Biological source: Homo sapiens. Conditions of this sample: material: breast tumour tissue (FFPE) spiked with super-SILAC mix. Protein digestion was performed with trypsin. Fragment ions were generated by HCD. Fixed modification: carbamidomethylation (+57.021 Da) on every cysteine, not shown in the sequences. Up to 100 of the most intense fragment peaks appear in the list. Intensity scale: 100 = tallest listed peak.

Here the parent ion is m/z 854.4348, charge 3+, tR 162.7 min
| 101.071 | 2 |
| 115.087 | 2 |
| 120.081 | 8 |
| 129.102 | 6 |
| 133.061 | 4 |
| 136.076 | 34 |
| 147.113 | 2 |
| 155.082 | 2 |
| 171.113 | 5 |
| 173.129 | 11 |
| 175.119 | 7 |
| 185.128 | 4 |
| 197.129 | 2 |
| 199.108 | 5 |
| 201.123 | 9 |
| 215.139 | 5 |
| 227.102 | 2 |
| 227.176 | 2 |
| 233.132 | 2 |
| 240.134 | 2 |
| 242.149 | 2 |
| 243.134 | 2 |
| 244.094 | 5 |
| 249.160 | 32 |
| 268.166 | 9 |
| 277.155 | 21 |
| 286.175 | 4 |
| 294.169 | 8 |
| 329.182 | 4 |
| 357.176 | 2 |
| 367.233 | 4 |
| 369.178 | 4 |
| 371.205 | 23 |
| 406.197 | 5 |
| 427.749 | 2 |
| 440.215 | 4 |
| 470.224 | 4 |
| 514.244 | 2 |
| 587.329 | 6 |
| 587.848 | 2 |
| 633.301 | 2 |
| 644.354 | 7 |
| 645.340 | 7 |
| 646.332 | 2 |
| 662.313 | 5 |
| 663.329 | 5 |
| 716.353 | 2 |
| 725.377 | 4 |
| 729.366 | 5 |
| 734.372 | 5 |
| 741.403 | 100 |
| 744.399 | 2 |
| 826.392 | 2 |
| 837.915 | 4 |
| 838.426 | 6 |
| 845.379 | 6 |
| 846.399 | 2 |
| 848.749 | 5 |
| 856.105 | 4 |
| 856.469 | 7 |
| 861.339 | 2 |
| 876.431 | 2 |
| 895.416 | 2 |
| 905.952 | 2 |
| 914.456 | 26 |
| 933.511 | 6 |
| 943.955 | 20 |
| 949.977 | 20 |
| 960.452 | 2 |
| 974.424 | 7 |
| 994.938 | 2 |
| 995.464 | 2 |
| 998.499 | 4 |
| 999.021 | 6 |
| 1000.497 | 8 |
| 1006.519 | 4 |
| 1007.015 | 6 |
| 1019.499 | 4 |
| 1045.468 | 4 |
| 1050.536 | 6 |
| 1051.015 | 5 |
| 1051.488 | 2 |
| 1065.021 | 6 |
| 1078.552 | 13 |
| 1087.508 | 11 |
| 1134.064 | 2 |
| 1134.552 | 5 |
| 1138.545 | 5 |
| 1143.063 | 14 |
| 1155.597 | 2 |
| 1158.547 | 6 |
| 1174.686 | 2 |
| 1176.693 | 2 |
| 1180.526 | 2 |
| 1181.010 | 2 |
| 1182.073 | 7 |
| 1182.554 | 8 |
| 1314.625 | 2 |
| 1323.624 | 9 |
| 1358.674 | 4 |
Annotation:
y1 +R: 175.12
y5: 587.33
y5^2+: 294.17
y6 +G: 644.35
y7 +P: 741.40
y7^2+: 371.21
y8^2+ +L: 427.75
y13: 1358.67
y17^2+: 914.46
y18^2+ +A: 949.98
y19^2+ +I: 1006.52
y21^2+ +GS: 1078.55
y22^2+ +E: 1143.06
b2 +YL: 277.16
b3 +E: 406.20
b6 +GSI: 663.33
b7 +A: 734.37
b9 +PE: 960.45
b22^2+: 1158.55
y17-17^2+: 905.95
y22-18^2+: 1134.06
y22-17^2+: 1134.55
b7-18: 716.35
b16-18^2+: 845.38
a2: 249.16
p-17^3+: 848.75
int. PG: 155.08
int. SI-28: 173.13
int. IA: 185.13
int. PE-28: 199.11
int. SI: 201.12
int. LE-28: 215.14
int. PE: 227.10
int. LL: 227.18
int. LE: 243.13
int. LPG: 268.17
int. GSIA: 329.18
int. PEDK: 470.22
immonium F: 120.08
immonium Y: 136.08
y19^2+ isotope: 1007.02
Peptide call: YLEGSIAPEDKGSCSLLPGPPFAR [99%]
PTMs: only the fixed ones | Chemical formula: C114H177N29O36S | Intensity explained: 63% | Precursor neutral mass: 2560.283 Da